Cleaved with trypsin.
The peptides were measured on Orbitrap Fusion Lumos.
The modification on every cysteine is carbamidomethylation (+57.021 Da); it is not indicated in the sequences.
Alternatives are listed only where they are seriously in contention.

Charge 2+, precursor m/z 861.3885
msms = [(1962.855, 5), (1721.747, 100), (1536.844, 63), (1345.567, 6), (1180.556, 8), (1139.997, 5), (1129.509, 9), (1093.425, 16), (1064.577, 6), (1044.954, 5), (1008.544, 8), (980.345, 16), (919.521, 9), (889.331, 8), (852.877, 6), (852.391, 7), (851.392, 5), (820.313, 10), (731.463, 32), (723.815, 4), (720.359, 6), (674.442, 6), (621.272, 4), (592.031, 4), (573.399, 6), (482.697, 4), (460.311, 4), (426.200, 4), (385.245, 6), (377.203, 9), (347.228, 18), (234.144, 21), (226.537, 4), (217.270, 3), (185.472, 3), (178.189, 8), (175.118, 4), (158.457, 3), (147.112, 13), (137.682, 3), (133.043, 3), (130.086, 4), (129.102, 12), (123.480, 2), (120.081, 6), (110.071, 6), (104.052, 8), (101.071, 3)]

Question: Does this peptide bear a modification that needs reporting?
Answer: Modifications to report: none.

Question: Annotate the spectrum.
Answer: {"immonium M": 104.052, "immonium F": 120.081, "y(1)-H2O": 129.102, "y(1)-NH3": 130.086, "y(1)": 147.112, "y(3)": 377.203, "b(7)++": 426.200, "b(5)": 621.272, "b(6)": 720.359, "b(12)++": 723.815, "b(7)": 851.392, "precursor-H2O++": 852.391, "precursor-NH3++": 852.877, "b(9)": 1129.509, "b(11)": 1345.567}

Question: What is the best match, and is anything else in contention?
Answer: RFDMAVMFMSETEK - 0.99

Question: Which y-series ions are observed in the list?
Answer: y1 and y3.

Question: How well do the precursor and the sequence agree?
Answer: Since the calculated m/z is 861.3884, the error works out to +0.1 ppm.

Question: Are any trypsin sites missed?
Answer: 1 altogether: after R1.